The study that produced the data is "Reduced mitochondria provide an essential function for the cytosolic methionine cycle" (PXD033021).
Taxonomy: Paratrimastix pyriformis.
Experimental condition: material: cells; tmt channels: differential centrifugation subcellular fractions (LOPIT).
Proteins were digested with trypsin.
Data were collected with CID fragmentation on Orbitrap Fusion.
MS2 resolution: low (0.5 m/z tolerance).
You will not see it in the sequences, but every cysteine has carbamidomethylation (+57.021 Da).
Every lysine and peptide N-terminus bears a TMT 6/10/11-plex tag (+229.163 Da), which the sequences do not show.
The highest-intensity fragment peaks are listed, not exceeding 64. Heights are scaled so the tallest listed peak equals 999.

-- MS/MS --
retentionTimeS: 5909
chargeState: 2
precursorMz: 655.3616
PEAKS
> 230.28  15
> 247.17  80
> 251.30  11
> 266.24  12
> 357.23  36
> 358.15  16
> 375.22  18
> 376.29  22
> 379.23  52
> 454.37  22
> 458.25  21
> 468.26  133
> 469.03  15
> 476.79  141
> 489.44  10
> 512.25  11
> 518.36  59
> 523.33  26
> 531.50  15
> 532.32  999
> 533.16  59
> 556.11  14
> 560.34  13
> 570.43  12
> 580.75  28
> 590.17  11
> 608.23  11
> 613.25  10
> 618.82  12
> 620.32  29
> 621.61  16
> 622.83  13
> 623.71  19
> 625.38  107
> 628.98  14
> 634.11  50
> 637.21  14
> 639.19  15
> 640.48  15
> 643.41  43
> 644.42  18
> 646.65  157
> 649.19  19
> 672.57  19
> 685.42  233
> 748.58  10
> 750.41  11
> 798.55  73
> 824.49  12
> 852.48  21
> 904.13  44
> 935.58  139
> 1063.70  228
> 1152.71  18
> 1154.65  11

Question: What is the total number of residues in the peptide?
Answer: Its length is 9 residues.

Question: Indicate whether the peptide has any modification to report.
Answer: No reportable modification.

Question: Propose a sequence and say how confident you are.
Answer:
#1 VQLDLHQPM [99%]

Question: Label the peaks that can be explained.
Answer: b7++ (532.32) | b4 (685.42) | b7 (1063.70) | p-H2O++ (646.65) | b6 (935.58) | b6++ (468.26) | y5 (625.38) | y2 (247.17) | b5 (798.55) | y3-H2O (357.23)

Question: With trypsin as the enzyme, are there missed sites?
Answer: Missed cleavages: none.

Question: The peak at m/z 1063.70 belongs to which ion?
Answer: The peak at m/z 1063.70 belongs to b7, i.e. the first 7 residues (VQLDLHQ), charge 1+.

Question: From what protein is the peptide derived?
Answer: Narbonolide/10-deoxymethynolide synthase PikA1 (PAPYR_8948, A0ABQ8U9J5), residues 922 to 930.